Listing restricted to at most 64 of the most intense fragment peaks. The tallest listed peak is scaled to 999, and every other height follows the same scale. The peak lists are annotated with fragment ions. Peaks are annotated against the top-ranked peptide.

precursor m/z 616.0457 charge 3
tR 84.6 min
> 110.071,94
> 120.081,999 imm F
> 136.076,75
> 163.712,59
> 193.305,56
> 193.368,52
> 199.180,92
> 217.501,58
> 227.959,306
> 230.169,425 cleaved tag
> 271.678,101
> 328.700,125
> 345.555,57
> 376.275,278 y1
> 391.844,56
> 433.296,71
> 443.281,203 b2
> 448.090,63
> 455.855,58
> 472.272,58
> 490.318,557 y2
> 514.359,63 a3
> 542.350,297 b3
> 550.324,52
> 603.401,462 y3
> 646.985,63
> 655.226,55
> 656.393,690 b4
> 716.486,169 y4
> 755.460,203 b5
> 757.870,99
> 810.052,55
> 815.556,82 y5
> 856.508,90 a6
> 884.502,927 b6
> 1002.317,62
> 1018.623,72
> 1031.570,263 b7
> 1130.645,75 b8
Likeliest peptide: [+229.1629]-NVVNVEFVLINK[+229.1629]
Match confidence: very high, 99%
Lower-ranked matches: -
Molecular formula: C80[13C]8H146N18[15N]2O22
Share of listed intensity explained: 76%
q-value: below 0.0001
Protein: Granny smith, isoform F (grsm, A0A0C4FEI8)
Location: 284-295

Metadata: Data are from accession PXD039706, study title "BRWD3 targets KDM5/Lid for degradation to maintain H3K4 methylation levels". Species sampled: Drosophila melanogaster. Sample details: material: embryos; time: 18-24 h after egg laying; extract: anti-HA immunoprecipitation; mixed conditions: BRWD3-HA IP and Oregon-R control IP, 3 replicates each. Peptides were generated by digestion with trypsin. Fragmentation: HCD; instrument: Orbitrap Fusion.